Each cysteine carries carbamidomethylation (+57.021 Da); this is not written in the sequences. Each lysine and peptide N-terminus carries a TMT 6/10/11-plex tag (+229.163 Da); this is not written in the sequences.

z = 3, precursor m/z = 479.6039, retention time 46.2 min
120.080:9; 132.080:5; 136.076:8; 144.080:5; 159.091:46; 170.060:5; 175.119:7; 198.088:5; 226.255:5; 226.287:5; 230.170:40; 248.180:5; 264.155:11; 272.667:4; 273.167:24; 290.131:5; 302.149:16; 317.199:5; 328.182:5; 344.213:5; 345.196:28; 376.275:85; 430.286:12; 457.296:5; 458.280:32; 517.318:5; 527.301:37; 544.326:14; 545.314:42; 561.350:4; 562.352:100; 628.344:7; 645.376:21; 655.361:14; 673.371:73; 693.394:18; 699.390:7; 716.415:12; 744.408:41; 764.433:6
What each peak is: 562.352 -> y2 | 376.275 -> y1 | 673.371 -> b4 | 159.091 -> W immonium | 545.314 -> b3 | 744.408 -> b5 | 230.170 -> whole tag | 527.301 -> b3-H2O | 458.280 -> b2 | 345.196 -> b1 | 273.167 -> y2-NH3²⁺ | 645.376 -> a4 | 693.394 -> y3 | 655.361 -> b4-H2O | 430.286 -> a2 | 716.415 -> a5 | 764.433 -> y4 | 317.199 -> a1 | 517.318 -> a3
Leading candidate: DLSQAMWK
Confidence: 99%
Formula: C59[13C]8H107N13[15N]2O17S; Error: -0.0 ppm; Matched intensity: 82%; Bond coverage: 7 of 7; Protein match: Unconventional myosin-Ib (MYO1B, O43795); Protein positions: 537-544; Species: Homo sapiens; Neutral mass: 1435.790 Da; Residues whose order the peaks leave open: none

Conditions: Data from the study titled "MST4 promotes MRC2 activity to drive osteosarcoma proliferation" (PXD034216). Source organism: Homo sapiens. Sample details: strain: SaOS-2; material: osteosarcoma cells; tmt mix: MST4 overexpression and empty vector control, three replicates each. The digestion used trypsin. Instrument: Orbitrap Fusion, HCD.